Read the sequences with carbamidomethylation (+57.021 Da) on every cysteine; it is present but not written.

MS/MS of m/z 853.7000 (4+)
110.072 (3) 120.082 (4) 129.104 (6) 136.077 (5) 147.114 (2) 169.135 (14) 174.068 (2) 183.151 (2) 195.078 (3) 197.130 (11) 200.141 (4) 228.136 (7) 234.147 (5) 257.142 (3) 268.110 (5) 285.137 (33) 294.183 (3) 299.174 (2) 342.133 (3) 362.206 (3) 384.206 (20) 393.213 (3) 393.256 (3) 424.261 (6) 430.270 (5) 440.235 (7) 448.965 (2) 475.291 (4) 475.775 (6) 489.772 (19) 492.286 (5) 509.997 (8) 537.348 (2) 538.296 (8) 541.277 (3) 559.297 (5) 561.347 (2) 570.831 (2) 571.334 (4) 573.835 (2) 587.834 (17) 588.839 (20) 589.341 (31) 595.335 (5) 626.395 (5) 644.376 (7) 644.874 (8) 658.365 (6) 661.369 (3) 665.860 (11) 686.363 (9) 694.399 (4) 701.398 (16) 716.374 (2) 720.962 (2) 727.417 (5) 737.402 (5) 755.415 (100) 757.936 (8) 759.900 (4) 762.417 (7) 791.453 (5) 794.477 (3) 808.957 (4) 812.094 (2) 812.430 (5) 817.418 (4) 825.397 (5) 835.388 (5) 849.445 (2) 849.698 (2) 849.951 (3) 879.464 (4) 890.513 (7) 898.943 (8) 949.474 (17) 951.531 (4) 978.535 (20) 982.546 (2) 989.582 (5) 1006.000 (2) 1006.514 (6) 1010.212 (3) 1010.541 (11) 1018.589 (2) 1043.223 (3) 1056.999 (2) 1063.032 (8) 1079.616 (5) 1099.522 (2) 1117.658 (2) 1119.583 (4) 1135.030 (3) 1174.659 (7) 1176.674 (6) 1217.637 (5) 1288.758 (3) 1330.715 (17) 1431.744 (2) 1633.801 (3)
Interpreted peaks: y1 at 147.114, y2 at 234.147, y3 at 362.206, y4 at 475.291, y5 at 661.369, y6 at 762.417, y7 at 890.513, y8 at 989.582, y11 at 1330.715, y11^2+ at 665.860, y12 at 1431.744, y12^2+ at 716.374, y13^2+ at 759.900, y14 at 1633.801, y14^2+ at 817.418, y15^2+ at 898.943, y16^2+ at 949.474, y17^2+ at 1006.000, y18^2+ at 1063.032, y19^2+ at 1119.583, y21^2+ at 1217.637, y21^3+ at 812.094, y26^3+ at 1010.212, y27^3+ at 1043.223, b2 at 285.137, b3 at 384.206, b7 at 879.464, b7^2+ at 440.235, b8 at 978.535, b8^2+ at 489.772, b9^2+ at 538.296, b10 at 1174.659, b10^2+ at 587.834, b11^2+ at 644.376, b12^2+ at 701.398, b13^2+ at 757.936, y1-18 at 129.104, a2 at 257.142, precursor-17^4+ at 849.445, int(VP-28) at 169.135, int(VP) at 197.130, int(IN-28) at 200.141, int(IN) at 228.136, int(PED) at 342.133, int(PVIN) at 424.261, int(PRQNV) at 595.335, imm. H at 110.072, imm. F at 120.082, imm. Y at 136.077, b11^2+ M+1 at 644.874, precursor-17^4+ M+1 at 849.698, precursor-17^4+ M+2 at 849.951
Rank 1: FHVPRQNVPVINITYDSTPEDVKTWLQSK
Conf.: 0.90
Mods: none
Calculated monoisotopic mass: 3410.7623 Da
Precursor mass error: +2.5 ppm
Explained intensity: 54%
Cleavages seen: 22 of 28
From protein: Epidermal growth factor receptor kinase substrate 8 (EPS8, Q12929)
Position in protein: 709-737
Species: Homo sapiens

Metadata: Sample: Homo sapiens. Digestion of the proteins employed trypsin. Fragmentation = HCD.